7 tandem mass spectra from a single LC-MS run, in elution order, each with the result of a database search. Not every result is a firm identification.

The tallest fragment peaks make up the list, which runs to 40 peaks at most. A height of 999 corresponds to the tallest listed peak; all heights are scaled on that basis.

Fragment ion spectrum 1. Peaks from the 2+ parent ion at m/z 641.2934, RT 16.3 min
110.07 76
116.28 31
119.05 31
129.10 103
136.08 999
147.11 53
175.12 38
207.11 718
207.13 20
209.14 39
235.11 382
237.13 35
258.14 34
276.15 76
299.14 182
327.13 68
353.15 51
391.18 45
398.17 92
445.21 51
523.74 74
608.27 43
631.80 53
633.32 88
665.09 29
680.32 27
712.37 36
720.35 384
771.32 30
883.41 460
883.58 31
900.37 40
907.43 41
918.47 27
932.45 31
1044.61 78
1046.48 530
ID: AYYYSK[GG]DEK selected as M+1
Confidence: near certain
Not ruled out: none
Matched intensity: 85% | Measured neutral mass: 1280.572 Da (M+1 peak)
Ion assignments:
* 129.10 = y1-H2O
* 136.08 = imm. Y
* 147.11 = y1
* 207.11 = a2
* 235.11 = b2
* 258.14 = y2-H2O
* 276.15 = y2
* 299.14 = internal YY-CO
* 327.13 = internal YY
* 391.18 = y3
* 398.17 = b3
* 445.21 = internal SK[GG]D
* 523.74 = y7^2+
* 608.27 = internal YSK[GG]D
* 633.32 = y4
* 720.35 = y5
* 883.41 = y6
* 1046.48 = y7

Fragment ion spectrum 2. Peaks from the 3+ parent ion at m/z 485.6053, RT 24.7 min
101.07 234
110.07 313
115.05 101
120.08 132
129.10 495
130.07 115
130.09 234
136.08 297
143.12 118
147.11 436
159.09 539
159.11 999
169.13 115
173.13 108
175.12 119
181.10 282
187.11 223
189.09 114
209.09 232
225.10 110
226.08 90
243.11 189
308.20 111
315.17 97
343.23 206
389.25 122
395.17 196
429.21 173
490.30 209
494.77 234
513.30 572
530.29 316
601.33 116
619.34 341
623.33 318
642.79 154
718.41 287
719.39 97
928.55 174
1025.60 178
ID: SVQNPPLVETK[GG]K selected as M+1
Confidence: near certain
Not ruled out: none
Matched intensity: 55% | Measured neutral mass: 1453.794 Da (M+1 peak)
Ion assignments:
* 101.07 = imm. Q
* 129.10 = y1-H2O
* 130.09 = y1-NH3
* 147.11 = y1
* 159.11 = a2
* 187.11 = b2
* 243.11 = internal QN
* 308.20 = internal PPL
* 315.17 = b3
* 389.25 = y2
* 429.21 = b4
* 490.30 = y3
* 513.30 = y8^2+
* 601.33 = y4-H2O
* 619.34 = y4
* 718.41 = y5
* 928.55 = y7
* 1025.60 = y8

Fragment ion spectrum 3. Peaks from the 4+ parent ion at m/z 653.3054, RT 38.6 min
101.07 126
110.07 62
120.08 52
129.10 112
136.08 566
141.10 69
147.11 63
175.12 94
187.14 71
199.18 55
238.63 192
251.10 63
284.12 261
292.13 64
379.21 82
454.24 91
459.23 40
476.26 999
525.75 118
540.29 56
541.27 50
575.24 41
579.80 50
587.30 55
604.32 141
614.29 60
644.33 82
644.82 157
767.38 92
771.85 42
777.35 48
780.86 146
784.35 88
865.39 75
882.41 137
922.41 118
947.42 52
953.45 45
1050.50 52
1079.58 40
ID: GGPK[GG]SGGEYGDK[GG]AGAPADYQPGFR
Confidence: likely
Not ruled out: none
Measured neutral mass: 2609.192 Da
Ion assignments:
* 101.07 = imm. Q
* 120.08 = imm. F
* 136.08 = imm. Y
* 175.12 = y1
* 238.63 = y4^2+
* 284.12 = internal PAD
* 292.13 = internal YQ
* 379.21 = y3
* 454.24 = b4
* 459.23 = y4-NH3
* 476.26 = y4
* 525.75 = y9^2+
* 541.27 = b5
* 575.24 = internal PADYQ
* 587.30 = y5-NH3
* 604.32 = y5
* 767.38 = y6
* 771.85 = b15-H2O^2+
* 780.86 = b15^2+
* 784.35 = b8
* 882.41 = y7
* 922.41 = b18^2+
* 947.42 = b9
* 953.45 = y8
* 1050.50 = y9

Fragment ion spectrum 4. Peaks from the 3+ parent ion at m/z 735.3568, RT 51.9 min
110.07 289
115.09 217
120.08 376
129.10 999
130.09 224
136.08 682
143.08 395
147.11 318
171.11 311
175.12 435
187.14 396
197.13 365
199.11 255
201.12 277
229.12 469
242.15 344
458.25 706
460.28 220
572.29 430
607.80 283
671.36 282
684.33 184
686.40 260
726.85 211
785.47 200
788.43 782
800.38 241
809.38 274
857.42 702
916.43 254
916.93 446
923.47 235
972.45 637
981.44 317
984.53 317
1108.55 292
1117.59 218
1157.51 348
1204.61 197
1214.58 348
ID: AAVESQSDSIK[GG]DGEVNPWR selected as M+2
Confidence: near certain
Not ruled out: none
Matched intensity: 35% | Measured neutral mass: 2203.049 Da (M+2 peak)
Ion assignments:
* 115.09 = a2
* 143.08 = b2
* 175.12 = y1
* 242.15 = b3
* 458.25 = y3
* 572.29 = y4
* 607.80 = y9^2+
* 671.36 = y5
* 857.42 = y7
* 916.43 = y15^2+
* 916.93 = y15^2+ isotope
* 972.45 = y8

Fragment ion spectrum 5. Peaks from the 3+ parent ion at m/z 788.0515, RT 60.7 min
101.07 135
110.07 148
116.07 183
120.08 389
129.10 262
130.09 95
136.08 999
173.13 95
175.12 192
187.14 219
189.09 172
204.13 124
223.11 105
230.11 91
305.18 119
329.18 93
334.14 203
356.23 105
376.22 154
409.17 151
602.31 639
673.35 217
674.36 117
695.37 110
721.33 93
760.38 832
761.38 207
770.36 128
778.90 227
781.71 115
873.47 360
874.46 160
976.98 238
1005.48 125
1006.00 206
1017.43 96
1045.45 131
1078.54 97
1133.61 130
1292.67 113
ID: TSYGPYGTK[GG]SGFQISAPEATGK selected as M+1
Confidence: near certain
Not ruled out: none
Matched intensity: 67% | Measured neutral mass: 2361.133 Da (M+1 peak)
Ion assignments:
* 101.07 = imm. Q
* 120.08 = imm. F
* 129.10 = y1-H2O
* 130.09 = y1-NH3
* 136.08 = imm. Y
* 189.09 = b2
* 204.13 = y2
* 230.11 = internal ATG
* 305.18 = y3
* 329.18 = internal QIS
* 334.14 = b3-H2O
* 376.22 = y4
* 409.17 = b4
* 602.31 = y6
* 673.35 = y7
* 760.38 = y8
* 781.71 = precursor-H2O^3+
* 873.47 = y9
* 976.98 = y18^2+
* 1005.48 = y19^2+
* 1292.67 = y13

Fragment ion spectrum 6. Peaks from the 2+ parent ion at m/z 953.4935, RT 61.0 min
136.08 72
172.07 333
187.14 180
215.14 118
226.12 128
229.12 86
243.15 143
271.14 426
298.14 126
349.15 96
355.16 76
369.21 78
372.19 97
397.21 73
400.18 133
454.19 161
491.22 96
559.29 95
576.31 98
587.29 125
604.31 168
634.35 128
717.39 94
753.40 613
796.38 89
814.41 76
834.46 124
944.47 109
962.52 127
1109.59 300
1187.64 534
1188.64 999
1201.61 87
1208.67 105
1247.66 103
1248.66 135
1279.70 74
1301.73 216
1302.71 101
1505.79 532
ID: GNVEPEAVFQTVSK[GG]TGK selected as M+1
Confidence: likely
Not ruled out: GNVEPEAVFQTVSKTGK[GG] selected as M+1 (long shot)
Measured neutral mass: 1904.972 Da (M+1 peak)
Ion assignments, assuming the first:
* 172.07 = b2
* 229.12 = internal VE
* 243.15 = a3
* 271.14 = b3
* 298.14 = internal PEA
* 372.19 = a4
* 397.21 = internal PEAV
* 400.18 = b4
* 634.35 = y5
* 753.40 = y13^2+
* 796.38 = b8
* 834.46 = y7
* 944.47 = precursor-NH3^2+
* 962.52 = y8
* 1109.59 = y9
* 1208.67 = y10
* 1279.70 = y11
* 1505.79 = y13

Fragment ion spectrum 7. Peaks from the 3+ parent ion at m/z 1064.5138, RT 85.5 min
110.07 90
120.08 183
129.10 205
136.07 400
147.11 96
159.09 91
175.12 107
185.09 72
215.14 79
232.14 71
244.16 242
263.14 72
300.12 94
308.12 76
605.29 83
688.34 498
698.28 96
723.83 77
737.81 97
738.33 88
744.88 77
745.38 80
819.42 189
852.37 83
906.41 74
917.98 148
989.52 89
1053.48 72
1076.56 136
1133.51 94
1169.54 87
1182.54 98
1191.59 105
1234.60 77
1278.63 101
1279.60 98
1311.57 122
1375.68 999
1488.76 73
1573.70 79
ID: SGYFNEK[GG]LEEYVEIPSDSGISFNVQPK selected as M+1
Confidence: near certain
Not ruled out: none
Matched intensity: 76% | Measured neutral mass: 3190.520 Da (M+1 peak)
Ion assignments:
* 120.08 = imm. F
* 129.10 = y1-H2O
* 136.07 = imm. Y
* 147.11 = y1
* 185.09 = internal PS
* 244.16 = y2
* 263.14 = internal YV
* 300.12 = internal PSD
* 308.12 = b3
* 688.34 = y13^2+
* 698.28 = b6
* 737.81 = b11^2+
* 744.88 = y14^2+
* 745.38 = y14^2+ isotope
* 819.42 = y7
* 989.52 = y9
* 1053.48 = b8
* 1076.56 = y10
* 1182.54 = b9
* 1191.59 = y11
* 1278.63 = y12
* 1311.57 = b10
* 1375.68 = y13
* 1488.76 = y14
* 1573.70 = b12

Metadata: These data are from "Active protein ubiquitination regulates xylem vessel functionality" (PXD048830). Sample species: Arabidopsis thaliana. Arabidopsis seedlings carrying inducible VND7-VP16-GR, vector control, and seiv6 or seiv9 suppressor mutants were treated with dexamethasone or DMSO for 6 h. Ubiquitinated peptides were enriched and profiled to see how VND7 induction changes ubiquitination and how seiv mutations disturb it. Urea lysis, filter-aided trypsin digestion, K-ε-GG immunoaffinity enrichment of ubiquitinated peptides, label-free; EASY-nLC 1200 C18 115 min gradient, Q Exactive Plus, data-dependent TOP15. Sample conditions: material: seedling; treatment: dexamethasone (DEX); dose: 10 uM; time: 6 h; medium: Murashige and Skoog medium; extract: ubiquitin remnant (K-ε-GG) peptide immunoprecipitation. Enzyme: trypsin. The spectra come from Q Exactive Plus, and fragmentation was by HCD.